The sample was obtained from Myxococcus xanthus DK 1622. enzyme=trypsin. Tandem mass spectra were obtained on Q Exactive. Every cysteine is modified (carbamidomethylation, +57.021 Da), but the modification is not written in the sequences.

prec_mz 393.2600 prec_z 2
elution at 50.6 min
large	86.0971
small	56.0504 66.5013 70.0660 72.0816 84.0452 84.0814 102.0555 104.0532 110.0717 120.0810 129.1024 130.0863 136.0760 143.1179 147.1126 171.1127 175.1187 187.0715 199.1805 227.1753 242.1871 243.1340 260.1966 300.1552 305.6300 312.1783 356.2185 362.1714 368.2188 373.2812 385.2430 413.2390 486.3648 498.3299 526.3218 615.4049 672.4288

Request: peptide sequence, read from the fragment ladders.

Precursor m/z 393.2600 at 2+ works out to 784.505 Da neutral mass.

The y series is read from the C-terminus and starts from water plus a proton (19.018):
y1 147.1126: +128.0948 = K
y2 260.1966: +113.0840 = L/I
y3 373.2812: +113.0846 = L/I
y4 486.3648: +113.0836 = L/I
y5 615.4049: +129.0401 = E
y6 672.4288: +57.0239 = G
Difference between MH+ and the last y ion: 113.08 = L/I

b series, N-terminal end first, starting from the mass of a proton (1.007):
b2 171.1127: +170.1054 = a gap that may be A + V, or G + L/I (this step gives no order)
b3 300.1552: +129.0425 = E
b4 413.2390: +113.0838 = L/I
b5 526.3218: +113.0828 = L/I
Remainder from the last b ion to MH+ minus water: 241.18 = a gap that may be K + L/I (this step gives no order)

The peptide LGELLIK is the match, with a theoretical mass of 784.506 Da. The steps do not tell L from I, so the letters chosen there are not shown by the ladders.

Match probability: 0.99
Peak assignments:
  84.05 imm. E-18
  84.08 imm. K-17
  86.10 imm. L/I
  102.06 imm. E
  129.10 y1-18
  130.09 y1-17
  143.12 a2
  147.11 y1
  171.11 b2
  187.07 internal GE
  199.18 internal LL-28
  227.18 internal LL
  242.19 y2-18
  243.13 internal EL
  260.20 y2
  300.16 b3
  356.22 internal ELL
  373.28 y3
  385.24 a4
  413.24 b4
  486.36 y4
  498.33 a5
  526.32 b5
  615.40 y5
  672.43 y6